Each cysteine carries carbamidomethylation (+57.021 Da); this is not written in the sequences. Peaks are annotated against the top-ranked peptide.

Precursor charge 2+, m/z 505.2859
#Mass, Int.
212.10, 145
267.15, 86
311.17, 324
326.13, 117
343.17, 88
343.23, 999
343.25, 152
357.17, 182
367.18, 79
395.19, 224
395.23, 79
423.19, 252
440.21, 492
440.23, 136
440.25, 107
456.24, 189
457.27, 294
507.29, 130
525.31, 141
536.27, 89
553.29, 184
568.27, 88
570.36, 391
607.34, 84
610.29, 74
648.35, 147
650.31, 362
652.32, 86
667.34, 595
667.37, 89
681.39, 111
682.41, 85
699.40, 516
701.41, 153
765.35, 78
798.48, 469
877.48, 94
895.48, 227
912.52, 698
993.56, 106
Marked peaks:
343.23	y3+
457.27	y4+
570.36	y5+
699.40	y6+
798.48	y7+
912.52	y8+
212.10	b2+
311.17	b3+
440.21	b4+
553.29	b5+
667.34	b6+
440.25	y4-NH3+
681.39	y6-H2O+
895.48	y8-NH3+
423.19	b4-NH3+
536.27	b5-NH3+
650.31	b6-NH3+
357.17	ELN internal
456.24	NVEL internal
Sequence: PNVELNPVK
Certainty: 0.99
PTMs: none | Chemical formula: C45H76N12O14 | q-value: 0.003 | Neutral mass: 1008.557 Da

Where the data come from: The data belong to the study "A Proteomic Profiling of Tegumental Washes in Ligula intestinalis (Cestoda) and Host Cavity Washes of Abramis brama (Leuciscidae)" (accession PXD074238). The sample: extract: PBS wash with protease inhibitors. Digestion was done with trypsin. The measurements were made on timsTOF Pro.